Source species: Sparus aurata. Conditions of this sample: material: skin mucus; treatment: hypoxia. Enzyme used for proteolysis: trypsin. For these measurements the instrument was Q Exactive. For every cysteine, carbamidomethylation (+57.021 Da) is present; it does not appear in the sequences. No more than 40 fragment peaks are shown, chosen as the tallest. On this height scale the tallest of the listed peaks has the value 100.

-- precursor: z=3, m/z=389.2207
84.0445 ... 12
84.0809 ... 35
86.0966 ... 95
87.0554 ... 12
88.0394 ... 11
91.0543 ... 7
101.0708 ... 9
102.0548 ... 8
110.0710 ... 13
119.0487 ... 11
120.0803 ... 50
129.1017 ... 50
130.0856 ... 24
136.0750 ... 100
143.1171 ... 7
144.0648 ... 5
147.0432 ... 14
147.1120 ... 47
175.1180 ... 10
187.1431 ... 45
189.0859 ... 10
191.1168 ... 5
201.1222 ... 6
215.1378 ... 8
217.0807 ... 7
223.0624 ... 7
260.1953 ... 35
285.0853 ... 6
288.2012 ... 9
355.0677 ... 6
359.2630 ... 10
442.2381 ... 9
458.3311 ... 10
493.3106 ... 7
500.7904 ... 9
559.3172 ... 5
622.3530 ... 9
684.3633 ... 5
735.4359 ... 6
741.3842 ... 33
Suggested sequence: TLDTLEAFKK
Probability correct: 0.99
Alternatives: nothing close
Modified residues: none; Molecular formula: C53H88N12O17; Precursor mass error: +1.1 ppm; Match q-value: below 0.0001; Protein: 2',3'-cyclic-nucleotide 3'-phosphodiesterase (cnp, A0A671XM69); Precursor neutral mass: 1164.640 Da; Order not fixed by the main ion series: T1-L2, D3-T4, A7-K9
Identified fragments: y1 at 147.1120; y4 at 493.3106; y5 at 622.3530; y6 at 735.4359; b2 at 215.1378; y1-H2O at 129.1017; y1-NH3 at 130.0856; a2 at 187.1431; immonium E-H2O at 84.0445; immonium K-NH3 at 84.0809; immonium L/I at 86.0966; immonium D at 88.0394; immonium E at 102.0548; immonium F at 120.0803